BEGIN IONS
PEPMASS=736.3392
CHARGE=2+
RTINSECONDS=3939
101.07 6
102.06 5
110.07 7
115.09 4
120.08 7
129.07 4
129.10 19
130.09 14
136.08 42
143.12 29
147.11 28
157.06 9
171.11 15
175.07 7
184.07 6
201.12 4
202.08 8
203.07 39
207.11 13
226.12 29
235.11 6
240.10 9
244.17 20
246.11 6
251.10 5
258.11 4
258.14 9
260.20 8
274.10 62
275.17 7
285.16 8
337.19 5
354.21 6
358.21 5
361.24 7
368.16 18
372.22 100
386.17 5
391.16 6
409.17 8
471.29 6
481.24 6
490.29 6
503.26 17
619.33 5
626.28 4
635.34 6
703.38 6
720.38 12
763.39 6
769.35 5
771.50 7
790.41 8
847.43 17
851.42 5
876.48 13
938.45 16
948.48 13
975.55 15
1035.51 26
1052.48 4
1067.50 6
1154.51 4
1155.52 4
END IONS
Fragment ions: 147.11 (y1), 275.17 (y2), 372.22 (y3), 503.26 (y4), 703.38 (y6), 790.41 (y7), 847.43 (y8), 948.48 (y9), 1035.51 (y10), 203.07 (b2), 274.10 (b3), 129.10 (y1-H2O), 130.09 (y1-NH3), 258.14 (y2-NH3), 354.21 (y3-H2O), 175.07 (a2), 246.11 (a3), 201.12 (internal SL), 207.11 (internal AY-CO), 226.12 (internal PQ), 235.11 (internal AY), 251.10 (internal YS), 409.17 (internal YSTG), 101.07 (Q immonium), 136.08 (Y immonium)
Top hit: SDAYSTGSSLMPQK
How sure: confident, 99%
Could also be: none in contention
Modified residues: none | Monoisotopic mass: 1470.6661 Da | Explained intensity: 61% | Cleavages seen: 11 of 13 | Measured neutral mass: 1470.664 Da

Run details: Species: Homo sapiens. Experimental condition: method: Q Exactive, LC-MS/MS. The data were collected using HCD fragmentation.